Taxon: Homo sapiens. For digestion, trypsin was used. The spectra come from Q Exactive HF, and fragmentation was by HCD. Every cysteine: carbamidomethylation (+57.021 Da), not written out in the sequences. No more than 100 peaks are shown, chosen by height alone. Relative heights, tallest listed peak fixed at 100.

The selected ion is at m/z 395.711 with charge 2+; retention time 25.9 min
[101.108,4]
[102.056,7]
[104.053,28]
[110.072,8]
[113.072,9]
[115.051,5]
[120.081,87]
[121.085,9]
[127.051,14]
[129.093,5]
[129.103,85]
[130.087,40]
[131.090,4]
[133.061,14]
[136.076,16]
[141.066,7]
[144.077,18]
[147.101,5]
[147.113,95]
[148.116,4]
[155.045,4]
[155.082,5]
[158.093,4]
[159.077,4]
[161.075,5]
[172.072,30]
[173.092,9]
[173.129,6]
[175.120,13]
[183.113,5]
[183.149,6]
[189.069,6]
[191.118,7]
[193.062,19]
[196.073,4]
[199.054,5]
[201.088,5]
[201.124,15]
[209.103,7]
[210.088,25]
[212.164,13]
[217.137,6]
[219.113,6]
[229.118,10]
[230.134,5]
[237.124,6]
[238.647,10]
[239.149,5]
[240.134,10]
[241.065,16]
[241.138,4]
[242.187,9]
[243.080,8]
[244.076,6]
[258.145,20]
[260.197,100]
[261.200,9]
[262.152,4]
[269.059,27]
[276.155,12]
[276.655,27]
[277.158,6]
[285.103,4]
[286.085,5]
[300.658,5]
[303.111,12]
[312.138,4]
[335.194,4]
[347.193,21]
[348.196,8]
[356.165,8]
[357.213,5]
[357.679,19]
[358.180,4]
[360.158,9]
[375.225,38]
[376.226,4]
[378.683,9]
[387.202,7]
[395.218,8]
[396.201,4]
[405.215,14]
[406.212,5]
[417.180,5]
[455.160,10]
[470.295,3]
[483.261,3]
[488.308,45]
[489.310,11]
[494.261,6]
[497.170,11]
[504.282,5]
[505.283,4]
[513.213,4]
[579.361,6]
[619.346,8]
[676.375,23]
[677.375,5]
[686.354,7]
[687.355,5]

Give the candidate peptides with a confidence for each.
NGMIDLK
Match confidence: 0.99

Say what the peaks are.
101.108	immonium K
104.053	immonium M
129.103	y1-H2O
130.087	y1-NH3
131.090	y1-NH3 isotope
144.077	a2
147.113	y1
148.116	y1 isotope
155.045	b2-NH3
172.072	b2
242.187	y2-H2O
260.197	y2
261.200	y2 isotope
285.103	b3-H2O
286.085	b3-NH3
303.111	b3
357.213	y3-H2O
360.158	internal MID
375.225	y3
376.226	y3 isotope
387.202	prec-NH3++
417.180	internal GMID
470.295	y4-H2O
488.308	y4
489.310	y4 isotope
513.213	b5-H2O
619.346	y5
676.375	y6
677.375	y6 isotope